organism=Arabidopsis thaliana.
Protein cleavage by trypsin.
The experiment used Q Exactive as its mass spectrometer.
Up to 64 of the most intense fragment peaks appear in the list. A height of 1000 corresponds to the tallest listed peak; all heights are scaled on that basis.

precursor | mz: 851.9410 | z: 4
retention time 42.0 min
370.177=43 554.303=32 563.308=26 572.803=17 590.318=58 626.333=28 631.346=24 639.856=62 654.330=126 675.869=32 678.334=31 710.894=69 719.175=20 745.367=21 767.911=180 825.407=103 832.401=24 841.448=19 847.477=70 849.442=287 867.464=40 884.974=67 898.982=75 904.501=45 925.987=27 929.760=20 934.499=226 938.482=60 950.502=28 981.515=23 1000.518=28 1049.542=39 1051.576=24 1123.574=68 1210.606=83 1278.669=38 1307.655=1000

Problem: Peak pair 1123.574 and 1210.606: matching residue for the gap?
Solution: The gap amounts to 87.032; the matching residue is serine (S) at residue mass 87.032.

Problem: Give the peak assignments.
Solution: [(370.177, "int(PSGQ)"), (554.303, "b6"), (563.308, "y5"), (590.318, "b12 2+"), (626.333, "int(PPVGFQ)"), (631.346, "b13-NH3 2+"), (639.856, "b13 2+"), (654.330, "y12 2+"), (678.334, "y6"), (710.894, "b15 2+"), (767.911, "b16 2+"), (825.407, "y7"), (847.477, "b9"), (849.442, "b17 2+"), (898.982, "b18 2+"), (904.501, "b10"), (925.987, "b19-NH3 2+"), (934.499, "b19 2+"), (938.482, "y8"), (1049.542, "b21 2+"), (1051.576, "b11"), (1123.574, "y10"), (1210.606, "y11"), (1307.655, "y12")]

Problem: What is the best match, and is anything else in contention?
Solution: VGRGPSPPVGFQVAANYVAMVPSGQIFDSSLEK, probability 99%

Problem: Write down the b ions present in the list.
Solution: b6, b9, b10, b11, b12, b13, b15, b16, b17, b18, b19 and b21.

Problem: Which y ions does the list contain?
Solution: y5, y6, y7, y8, y10, y11 and y12.

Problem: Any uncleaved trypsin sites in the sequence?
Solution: Missed after R3; count 1.